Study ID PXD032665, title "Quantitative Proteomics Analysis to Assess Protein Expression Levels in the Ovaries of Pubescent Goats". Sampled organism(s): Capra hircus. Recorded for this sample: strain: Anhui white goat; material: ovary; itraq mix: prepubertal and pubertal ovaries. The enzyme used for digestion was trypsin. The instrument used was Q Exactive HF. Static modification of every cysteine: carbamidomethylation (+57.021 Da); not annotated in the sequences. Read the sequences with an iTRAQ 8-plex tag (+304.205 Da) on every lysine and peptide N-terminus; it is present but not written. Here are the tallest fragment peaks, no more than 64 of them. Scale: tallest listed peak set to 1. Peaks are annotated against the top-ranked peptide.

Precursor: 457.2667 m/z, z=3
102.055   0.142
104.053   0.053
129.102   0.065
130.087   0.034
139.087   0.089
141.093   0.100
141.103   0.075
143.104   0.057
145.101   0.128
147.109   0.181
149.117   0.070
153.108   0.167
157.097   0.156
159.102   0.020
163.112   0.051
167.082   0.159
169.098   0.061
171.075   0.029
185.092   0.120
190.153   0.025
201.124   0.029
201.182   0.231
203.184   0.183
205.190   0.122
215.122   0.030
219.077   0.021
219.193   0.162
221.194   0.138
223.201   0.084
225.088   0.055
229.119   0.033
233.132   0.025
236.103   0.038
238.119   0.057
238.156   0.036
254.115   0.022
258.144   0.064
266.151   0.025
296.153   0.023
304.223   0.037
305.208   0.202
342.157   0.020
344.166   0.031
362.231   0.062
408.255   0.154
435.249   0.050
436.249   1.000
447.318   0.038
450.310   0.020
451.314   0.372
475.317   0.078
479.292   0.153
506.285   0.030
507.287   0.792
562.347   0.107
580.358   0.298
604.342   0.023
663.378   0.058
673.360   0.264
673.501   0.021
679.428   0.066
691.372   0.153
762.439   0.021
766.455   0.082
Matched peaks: y1 +K 451.31 | y2 +E 580.36 | y3 +V 679.43 | y4 +S 766.46 | b1 +M 436.25 | b2 +A 507.29 | b3 +P 604.34 | b4 +S 691.37 | y2-H2O 562.35 | b4-H2O 673.36 | a1 408.26 | a2 479.29 | a4 663.38 | internal-AP-CO 141.10 | internal-PS-CO 157.10 | internal-PS-H2O 167.08 | internal-AP 169.10 | internal-PS 185.09 | internal-VE-CO 201.12 | internal-VE 229.12 | Imm-E 102.06 | Imm-M 104.05 | whole tag 305.21
Leading candidate: MAPSVEK
Match confidence: very strong, 99%
Mods: only the fixed ones; Chemical formula: C46[13C]14H104N14[15N]2O17S; Calculated mass: 1368.7896 Da; Matched intensity: 62%; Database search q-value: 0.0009